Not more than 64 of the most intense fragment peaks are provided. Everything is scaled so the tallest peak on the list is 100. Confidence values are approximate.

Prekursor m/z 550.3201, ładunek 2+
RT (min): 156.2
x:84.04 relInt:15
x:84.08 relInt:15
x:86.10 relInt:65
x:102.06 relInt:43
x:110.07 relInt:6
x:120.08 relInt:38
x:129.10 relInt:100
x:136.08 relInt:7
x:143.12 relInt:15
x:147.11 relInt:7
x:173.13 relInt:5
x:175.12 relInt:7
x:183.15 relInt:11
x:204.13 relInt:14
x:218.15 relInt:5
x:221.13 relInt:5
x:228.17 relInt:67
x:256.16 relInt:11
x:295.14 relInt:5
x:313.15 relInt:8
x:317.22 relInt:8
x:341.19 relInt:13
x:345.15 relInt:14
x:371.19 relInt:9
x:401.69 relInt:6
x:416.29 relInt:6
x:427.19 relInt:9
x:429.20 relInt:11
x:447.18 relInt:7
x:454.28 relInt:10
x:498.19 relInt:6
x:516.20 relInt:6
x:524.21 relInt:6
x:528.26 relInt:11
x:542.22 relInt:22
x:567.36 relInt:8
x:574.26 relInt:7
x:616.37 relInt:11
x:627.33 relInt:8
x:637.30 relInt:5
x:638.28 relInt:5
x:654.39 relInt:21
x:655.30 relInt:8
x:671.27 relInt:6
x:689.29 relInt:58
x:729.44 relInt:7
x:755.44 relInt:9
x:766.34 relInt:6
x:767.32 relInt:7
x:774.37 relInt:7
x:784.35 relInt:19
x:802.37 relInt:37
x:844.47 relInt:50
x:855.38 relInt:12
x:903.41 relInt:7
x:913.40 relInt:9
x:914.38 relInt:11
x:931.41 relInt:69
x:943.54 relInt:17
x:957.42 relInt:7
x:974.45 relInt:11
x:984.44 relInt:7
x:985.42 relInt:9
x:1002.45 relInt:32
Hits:
1. (cam)-VVDLAEVVAK - 0.80
Observed mass: 1098.626 Da
Peaks accounted for:
x:84.04 relInt:15 annotation:E-H2O immonium
x:84.08 relInt:15 annotation:K-NH3 immonium
x:86.10 relInt:65 annotation:L/I immonium
x:102.06 relInt:43 annotation:E immonium
x:110.07 relInt:6 annotation:none
x:120.08 relInt:38 annotation:none
x:129.10 relInt:100 annotation:a1
x:136.08 relInt:7 annotation:none
x:143.12 relInt:15 annotation:none
x:147.11 relInt:7 annotation:y1
x:173.13 relInt:5 annotation:none
x:175.12 relInt:7 annotation:none
x:183.15 relInt:11 annotation:none
x:204.13 relInt:14 annotation:none
x:218.15 relInt:5 annotation:y2
x:221.13 relInt:5 annotation:none
x:228.17 relInt:67 annotation:a2
x:256.16 relInt:11 annotation:b2
x:295.14 relInt:5 annotation:none
x:313.15 relInt:8 annotation:none
x:317.22 relInt:8 annotation:y3
x:341.19 relInt:13 annotation:none
x:345.15 relInt:14 annotation:none
x:371.19 relInt:9 annotation:b3
x:401.69 relInt:6 annotation:none
x:416.29 relInt:6 annotation:y4
x:427.19 relInt:9 annotation:none
x:429.20 relInt:11 annotation:internal-DLAE
x:447.18 relInt:7 annotation:none
x:454.28 relInt:10 annotation:none
x:498.19 relInt:6 annotation:none
x:516.20 relInt:6 annotation:none
x:524.21 relInt:6 annotation:none
x:528.26 relInt:11 annotation:none
x:542.22 relInt:22 annotation:none
x:567.36 relInt:8 annotation:none
x:574.26 relInt:7 annotation:none
x:616.37 relInt:11 annotation:y6
x:627.33 relInt:8 annotation:none
x:637.30 relInt:5 annotation:none
x:638.28 relInt:5 annotation:none
x:654.39 relInt:21 annotation:none
x:655.30 relInt:8 annotation:none
x:671.27 relInt:6 annotation:none
x:689.29 relInt:58 annotation:none
x:729.44 relInt:7 annotation:y7
x:755.44 relInt:9 annotation:none
x:766.34 relInt:6 annotation:none
x:767.32 relInt:7 annotation:none
x:774.37 relInt:7 annotation:none
x:784.35 relInt:19 annotation:none
x:802.37 relInt:37 annotation:none
x:844.47 relInt:50 annotation:y8
x:855.38 relInt:12 annotation:none
x:903.41 relInt:7 annotation:none
x:913.40 relInt:9 annotation:none
x:914.38 relInt:11 annotation:none
x:931.41 relInt:69 annotation:none
x:943.54 relInt:17 annotation:y9
x:957.42 relInt:7 annotation:none
x:974.45 relInt:11 annotation:none
x:984.44 relInt:7 annotation:none
x:985.42 relInt:9 annotation:none
x:1002.45 relInt:32 annotation:none

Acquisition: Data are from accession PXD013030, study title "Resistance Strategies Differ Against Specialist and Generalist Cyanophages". Conditions of this sample: organism: Synechococcus; treatment: cyanophage infection. Digestion: trypsin. Data were collected with HCD fragmentation on Q Exactive.